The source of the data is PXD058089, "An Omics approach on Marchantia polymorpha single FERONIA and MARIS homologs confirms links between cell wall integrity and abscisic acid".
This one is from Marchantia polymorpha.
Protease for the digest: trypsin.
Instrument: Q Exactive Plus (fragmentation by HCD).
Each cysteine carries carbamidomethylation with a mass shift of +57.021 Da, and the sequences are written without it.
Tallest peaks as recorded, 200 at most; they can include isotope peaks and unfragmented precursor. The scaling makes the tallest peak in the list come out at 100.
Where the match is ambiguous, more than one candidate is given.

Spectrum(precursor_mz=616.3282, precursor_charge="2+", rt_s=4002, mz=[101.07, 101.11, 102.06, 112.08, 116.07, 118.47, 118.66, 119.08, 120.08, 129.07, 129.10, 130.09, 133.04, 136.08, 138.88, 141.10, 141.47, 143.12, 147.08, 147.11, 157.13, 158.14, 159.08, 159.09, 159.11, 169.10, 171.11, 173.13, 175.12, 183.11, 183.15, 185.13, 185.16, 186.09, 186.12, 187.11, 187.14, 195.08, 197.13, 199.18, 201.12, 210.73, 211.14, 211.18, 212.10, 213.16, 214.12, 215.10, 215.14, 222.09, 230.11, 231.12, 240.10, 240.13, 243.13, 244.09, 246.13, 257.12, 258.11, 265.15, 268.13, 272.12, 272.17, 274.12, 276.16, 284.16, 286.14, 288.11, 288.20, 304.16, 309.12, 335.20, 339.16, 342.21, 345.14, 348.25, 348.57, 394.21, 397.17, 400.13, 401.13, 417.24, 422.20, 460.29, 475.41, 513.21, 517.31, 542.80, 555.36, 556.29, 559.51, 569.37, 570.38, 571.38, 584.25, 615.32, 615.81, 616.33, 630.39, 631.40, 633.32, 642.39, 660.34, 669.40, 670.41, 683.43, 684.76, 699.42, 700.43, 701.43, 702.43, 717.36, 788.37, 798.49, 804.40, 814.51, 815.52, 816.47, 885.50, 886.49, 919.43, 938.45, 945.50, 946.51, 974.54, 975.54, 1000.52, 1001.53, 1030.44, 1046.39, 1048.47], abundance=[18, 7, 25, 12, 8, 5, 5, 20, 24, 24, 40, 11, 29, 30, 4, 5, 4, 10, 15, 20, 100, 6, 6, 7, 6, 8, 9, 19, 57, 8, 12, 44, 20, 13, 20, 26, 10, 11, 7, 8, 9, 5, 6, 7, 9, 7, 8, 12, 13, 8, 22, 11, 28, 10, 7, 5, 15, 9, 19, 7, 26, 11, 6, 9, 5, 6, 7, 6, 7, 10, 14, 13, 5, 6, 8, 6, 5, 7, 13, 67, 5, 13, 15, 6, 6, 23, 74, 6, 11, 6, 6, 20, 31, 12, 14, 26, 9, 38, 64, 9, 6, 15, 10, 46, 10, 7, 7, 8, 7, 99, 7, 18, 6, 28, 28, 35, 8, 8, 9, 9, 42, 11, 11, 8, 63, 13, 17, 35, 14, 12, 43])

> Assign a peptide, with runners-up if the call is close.
EQCLALGTALR
Chance of being right: 99%

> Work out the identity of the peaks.
175.12,y1
288.20,y2
460.29,y4
517.31,y5
630.39,y6
701.43,y7
814.51,y8
974.54,y9
258.11,b2
542.80,y10-H2O²⁺
240.10,b2-H2O
400.13,b3-H2O
513.21,b4-H2O
584.25,b5-H2O
102.06,a1
230.11,a2
616.33,precursor²⁺
101.07,imm Q
133.04,imm C(cam)
631.40,y6 isotope
702.43,y7 isotope
815.52,y8 isotope
975.54,y9 isotope

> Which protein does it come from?
Photosystem I reaction center subunit II, chloroplastic (AXG93_3017s1420, A0A176WIF1), residues 140 to 150; number of other genes with the same peptide: 1.